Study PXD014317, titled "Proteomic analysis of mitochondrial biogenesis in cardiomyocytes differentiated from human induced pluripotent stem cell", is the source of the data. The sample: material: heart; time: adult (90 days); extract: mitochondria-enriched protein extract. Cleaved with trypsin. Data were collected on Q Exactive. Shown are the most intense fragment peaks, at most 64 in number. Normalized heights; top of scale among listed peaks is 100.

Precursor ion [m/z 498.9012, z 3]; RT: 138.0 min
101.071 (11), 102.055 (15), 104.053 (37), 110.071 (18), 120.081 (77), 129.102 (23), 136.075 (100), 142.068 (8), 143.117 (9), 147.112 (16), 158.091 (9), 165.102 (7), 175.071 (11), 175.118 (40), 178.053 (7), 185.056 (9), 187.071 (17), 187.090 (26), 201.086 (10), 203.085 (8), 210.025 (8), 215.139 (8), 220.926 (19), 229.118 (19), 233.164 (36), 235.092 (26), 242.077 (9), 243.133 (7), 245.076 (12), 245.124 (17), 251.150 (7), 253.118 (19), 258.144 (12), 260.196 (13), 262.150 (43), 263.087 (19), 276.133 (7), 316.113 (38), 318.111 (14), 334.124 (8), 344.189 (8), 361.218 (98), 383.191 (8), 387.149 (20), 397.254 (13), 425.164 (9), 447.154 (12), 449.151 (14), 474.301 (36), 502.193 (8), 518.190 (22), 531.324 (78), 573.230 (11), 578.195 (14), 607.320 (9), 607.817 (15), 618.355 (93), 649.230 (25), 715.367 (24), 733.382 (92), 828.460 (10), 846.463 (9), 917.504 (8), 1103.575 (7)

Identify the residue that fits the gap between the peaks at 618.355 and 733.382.
Gap 115.027: aspartate (D), residue mass 115.027.

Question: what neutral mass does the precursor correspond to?
1493.682 Da = 3 × (m/z − 1.00728).

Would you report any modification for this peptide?
The answer is no.

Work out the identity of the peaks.
175.118 y1 +R, 262.150 y2 +S, 361.218 y3 +V, 474.301 y4 +L, 531.324 y5 +G, 618.355 y6 +S, 733.382 y7 +D, 846.463 y8 +L, 917.504 y9 +A, 263.087 b2 +MM, 334.124 b3 +A, 449.151 b4 +D, 578.195 b5 +E, 649.230 b6 +A, 158.091 y1-NH3, 245.124 y2-NH3, 344.189 y3-NH3, 715.367 y7-H2O, 828.460 y8-H2O, 245.076 b2-H2O, 316.113 b3-H2O, 235.092 a2, 187.071 int AD, 201.086 int EA, 203.085 int MA, 229.118 int LD, 258.144 int SGL, 318.111 int MAD, 387.149 int ADEA, 447.154 int MADE, 102.055 imm. E, 104.053 imm. M

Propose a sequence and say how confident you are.
MMADEALDSGLVSR
Certainty: 99%